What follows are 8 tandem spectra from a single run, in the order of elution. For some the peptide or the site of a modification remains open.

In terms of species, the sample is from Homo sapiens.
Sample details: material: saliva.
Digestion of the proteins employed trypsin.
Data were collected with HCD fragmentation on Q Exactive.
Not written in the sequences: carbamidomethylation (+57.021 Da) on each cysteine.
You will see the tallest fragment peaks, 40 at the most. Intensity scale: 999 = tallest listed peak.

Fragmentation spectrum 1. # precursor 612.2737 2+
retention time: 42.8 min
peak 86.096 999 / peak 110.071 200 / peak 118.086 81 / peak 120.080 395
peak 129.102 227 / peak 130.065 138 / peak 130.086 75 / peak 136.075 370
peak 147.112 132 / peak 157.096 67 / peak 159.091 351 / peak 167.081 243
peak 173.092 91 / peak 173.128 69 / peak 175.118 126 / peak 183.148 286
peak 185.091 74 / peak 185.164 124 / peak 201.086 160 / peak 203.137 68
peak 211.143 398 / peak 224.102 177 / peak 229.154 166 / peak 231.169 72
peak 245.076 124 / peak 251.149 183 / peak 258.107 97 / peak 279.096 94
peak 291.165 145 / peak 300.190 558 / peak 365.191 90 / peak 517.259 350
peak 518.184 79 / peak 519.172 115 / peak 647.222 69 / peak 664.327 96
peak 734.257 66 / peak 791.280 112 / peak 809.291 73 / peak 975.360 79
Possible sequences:
#1 QEYDESGPSIV, probability 0.80
#2 anything else, probability 0.20
Annotation: 118.086 (y1) | 231.169 (y2) | 258.107 (b2) | 809.291 (b7) | 300.190 (y3-H2O) | 518.184 (b4-H2O) | 519.172 (b4-NH3) | 647.222 (b5-H2O) | 734.257 (b6-H2O) | 791.280 (b7-H2O) | 975.360 (b9-H2O) | 86.096 (immonium L/I) | 136.075 (immonium Y)

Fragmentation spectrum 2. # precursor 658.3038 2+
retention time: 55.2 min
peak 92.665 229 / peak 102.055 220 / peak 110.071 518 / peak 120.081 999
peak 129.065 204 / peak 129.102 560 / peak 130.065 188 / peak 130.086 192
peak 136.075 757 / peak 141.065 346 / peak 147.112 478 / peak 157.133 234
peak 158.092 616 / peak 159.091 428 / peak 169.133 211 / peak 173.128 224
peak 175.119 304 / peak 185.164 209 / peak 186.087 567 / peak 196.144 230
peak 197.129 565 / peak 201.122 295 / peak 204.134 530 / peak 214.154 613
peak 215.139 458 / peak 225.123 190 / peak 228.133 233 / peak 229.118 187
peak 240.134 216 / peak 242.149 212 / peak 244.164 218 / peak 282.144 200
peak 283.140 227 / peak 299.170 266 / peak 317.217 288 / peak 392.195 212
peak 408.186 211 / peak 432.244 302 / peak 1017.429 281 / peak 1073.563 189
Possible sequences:
#1 NALES[+27.9949]YAFNMK, probability 0.35
#2 anything else, probability 0.65
Annotation: 147.112 (y1) | 392.195 (y3) | 1017.429 (y8) | 186.087 (b2) | 299.170 (b3) | 129.102 (y1-H2O) | 130.086 (y1-NH3) | 282.144 (b3-NH3) | 158.092 (a2) | 102.055 (immonium E) | 120.081 (immonium F) | 136.075 (immonium Y)

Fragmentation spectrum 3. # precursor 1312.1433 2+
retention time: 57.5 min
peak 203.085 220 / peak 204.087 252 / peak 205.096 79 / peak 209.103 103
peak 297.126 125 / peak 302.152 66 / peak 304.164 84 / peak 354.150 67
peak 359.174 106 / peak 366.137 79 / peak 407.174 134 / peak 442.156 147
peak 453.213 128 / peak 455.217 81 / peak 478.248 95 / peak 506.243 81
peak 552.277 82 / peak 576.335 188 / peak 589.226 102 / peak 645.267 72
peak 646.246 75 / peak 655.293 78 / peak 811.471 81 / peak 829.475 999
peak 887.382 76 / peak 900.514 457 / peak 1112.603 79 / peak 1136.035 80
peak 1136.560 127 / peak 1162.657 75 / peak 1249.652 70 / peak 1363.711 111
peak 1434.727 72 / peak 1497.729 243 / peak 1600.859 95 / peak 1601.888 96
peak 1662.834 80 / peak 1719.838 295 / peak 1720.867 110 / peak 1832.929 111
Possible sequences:
#1 GFPGYMYTDLATIYERAGRVEGR picked at isotope +1, probability 0.45
#2 anything else, probability 0.55
Annotation: 900.514 (y8) | 205.096 (b2) | 302.152 (b3) | 359.174 (b4)

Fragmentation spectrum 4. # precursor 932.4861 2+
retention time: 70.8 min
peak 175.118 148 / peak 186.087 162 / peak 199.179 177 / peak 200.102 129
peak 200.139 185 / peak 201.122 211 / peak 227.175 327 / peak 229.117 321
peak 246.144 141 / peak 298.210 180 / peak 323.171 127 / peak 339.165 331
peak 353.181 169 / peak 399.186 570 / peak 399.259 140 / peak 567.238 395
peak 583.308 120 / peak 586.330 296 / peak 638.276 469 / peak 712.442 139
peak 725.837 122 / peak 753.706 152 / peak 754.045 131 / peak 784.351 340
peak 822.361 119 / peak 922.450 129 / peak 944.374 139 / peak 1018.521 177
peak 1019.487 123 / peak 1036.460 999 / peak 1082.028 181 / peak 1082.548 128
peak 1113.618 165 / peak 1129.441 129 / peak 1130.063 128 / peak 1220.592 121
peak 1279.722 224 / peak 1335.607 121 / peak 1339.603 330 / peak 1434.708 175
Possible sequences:
#1 ILATPPQEDAPSVDIANI, probability 0.90
Molecular formula: C82H134N20O29
Calculated mass: 1862.9626 Da
Error: -2.6 ppm
Specificity: one end was not made by the enzyme
Order taken from the database: P5-D14, I15-A16, N17-I18
Annotation: 246.144 (y2) | 227.175 (b2) | 298.210 (b3) | 399.259 (b4) | 1434.708 (b14) | 229.117 (y2-NH3) | 1018.521 (b10-H2O) | 199.179 (a2) | 323.171 (internal PPQ) | 399.186 (internal PSVD) | 567.238 (internal PPQED) | 583.308 (internal PSVDIA) | 638.276 (internal PPQEDA)

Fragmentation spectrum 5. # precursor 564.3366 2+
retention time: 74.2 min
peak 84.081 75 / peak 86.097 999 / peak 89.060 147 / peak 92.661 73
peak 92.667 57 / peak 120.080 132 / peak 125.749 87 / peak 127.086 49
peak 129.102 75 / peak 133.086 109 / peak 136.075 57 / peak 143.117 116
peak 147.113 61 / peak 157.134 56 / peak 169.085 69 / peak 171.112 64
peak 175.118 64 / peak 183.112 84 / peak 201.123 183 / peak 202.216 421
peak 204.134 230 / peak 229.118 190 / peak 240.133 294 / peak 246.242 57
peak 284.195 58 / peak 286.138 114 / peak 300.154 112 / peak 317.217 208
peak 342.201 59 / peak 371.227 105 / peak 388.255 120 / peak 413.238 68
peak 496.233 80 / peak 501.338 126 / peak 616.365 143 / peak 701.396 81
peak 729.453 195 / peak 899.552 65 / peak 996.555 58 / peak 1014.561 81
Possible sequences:
#1 LS[+27.9949]GLLDLALGK, probability 0.70
#2 [+27.9949]-LSGLLDLALGK, probability 0.15
The peaks do not settle the modification site.
Annotation (first sequence): 147.113 (y1) | 204.134 (y2) | 317.217 (y3) | 388.255 (y4) | 501.338 (y5) | 616.365 (y6) | 729.453 (y7) | 899.552 (y9) | 229.118 (b2) | 286.138 (b3) | 129.102 (y1-H2O) | 371.227 (y4-NH3) | 201.123 (a2) | 143.117 (internal GL-CO) | 171.112 (internal GL) | 284.195 (internal GLL) | 300.154 (internal DLA) | 342.201 (internal LLD) | 413.238 (internal LDLA) | 84.081 (immonium K-NH3) | 86.097 (immonium L/I)

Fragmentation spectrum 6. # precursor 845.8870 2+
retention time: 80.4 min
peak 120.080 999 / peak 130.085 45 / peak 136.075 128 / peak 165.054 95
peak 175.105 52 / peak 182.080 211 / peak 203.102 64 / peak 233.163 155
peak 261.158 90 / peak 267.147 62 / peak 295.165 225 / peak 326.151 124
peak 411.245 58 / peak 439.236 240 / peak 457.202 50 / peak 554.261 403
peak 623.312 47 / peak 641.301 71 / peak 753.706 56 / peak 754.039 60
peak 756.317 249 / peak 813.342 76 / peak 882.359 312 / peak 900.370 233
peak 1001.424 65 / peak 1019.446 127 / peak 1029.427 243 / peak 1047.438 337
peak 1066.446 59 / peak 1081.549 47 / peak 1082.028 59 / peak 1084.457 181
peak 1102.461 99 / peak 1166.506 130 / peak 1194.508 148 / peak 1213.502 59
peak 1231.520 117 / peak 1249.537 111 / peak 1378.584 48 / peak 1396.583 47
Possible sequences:
#1 TTPPMLDSDGSFFLY, probability 0.90
Molecular formula: C78H111N15O25S
Calculated mass: 1689.7596 Da
Error: -0.1 ppm
Specificity: one end was not made by the enzyme
Order taken from the database: P3-S11
Annotation: 182.080 (y1) | 295.165 (y2) | 203.102 (b2) | 1102.461 (b11) | 1249.537 (b12) | 1396.583 (b13) | 623.312 (b6-H2O) | 1084.457 (b11-H2O) | 1231.520 (b12-H2O) | 1378.584 (b13-H2O) | 175.105 (a2) | 326.151 (internal PPM) | 439.236 (internal PPML) | 554.261 (internal PPMLD) | 120.080 (immonium F) | 136.075 (immonium Y)

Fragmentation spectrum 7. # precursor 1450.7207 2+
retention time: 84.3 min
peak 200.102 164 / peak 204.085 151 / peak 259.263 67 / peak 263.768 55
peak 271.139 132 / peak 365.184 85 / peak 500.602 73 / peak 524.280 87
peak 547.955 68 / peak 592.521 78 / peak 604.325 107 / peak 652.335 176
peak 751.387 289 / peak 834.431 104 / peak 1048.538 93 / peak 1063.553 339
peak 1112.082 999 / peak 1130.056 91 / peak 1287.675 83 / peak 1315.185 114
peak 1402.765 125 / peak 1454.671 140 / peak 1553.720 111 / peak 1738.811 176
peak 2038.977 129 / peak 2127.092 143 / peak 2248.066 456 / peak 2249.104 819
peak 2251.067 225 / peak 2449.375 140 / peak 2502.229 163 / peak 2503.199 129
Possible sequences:
#1 AQAQPGVPLGELGQ[+0.9840]VVECSLDFGLVCR, probability 0.40
#2 AQAQPGVPLGELGQVVECSLDFGLVCR picked at isotope +1, probability 0.25
#3 anything else, probability 0.35
The 1 Da shift has two readings: isotope or deamidation.
Annotation (first sequence): 604.325 (y5) | 751.387 (y6) | 1454.671 (y12) | 1553.720 (y13) | 2038.977 (y18) | 2249.104 (y20) | 2502.229 (y23) | 200.102 (b2) | 271.139 (b3) | 652.335 (b7) | 1048.538 (b11)

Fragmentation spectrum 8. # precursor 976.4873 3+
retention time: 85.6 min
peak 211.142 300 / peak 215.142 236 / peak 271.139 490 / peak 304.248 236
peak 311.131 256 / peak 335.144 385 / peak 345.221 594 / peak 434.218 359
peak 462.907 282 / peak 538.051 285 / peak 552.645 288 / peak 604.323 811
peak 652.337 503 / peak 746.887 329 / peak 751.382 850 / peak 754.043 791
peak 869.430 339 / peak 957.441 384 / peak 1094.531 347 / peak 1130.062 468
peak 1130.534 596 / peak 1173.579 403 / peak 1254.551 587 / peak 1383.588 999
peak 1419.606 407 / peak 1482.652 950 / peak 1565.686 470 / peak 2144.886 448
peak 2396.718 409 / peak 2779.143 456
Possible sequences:
#1 AQAQPGVPLGELGQVVECS[+27.9949]LDFGLVCR, probability 0.40
#2 anything else, probability 0.60
Annotation: 335.144 (y2) | 434.218 (y3) | 604.323 (y5) | 751.382 (y6) | 1094.531 (y9) | 1254.551 (y10) | 1383.588 (y11) | 1482.652 (y12) | 271.139 (b3) | 652.337 (b7) | 1130.062 (y20-NH3^2) | 211.142 (internal PL)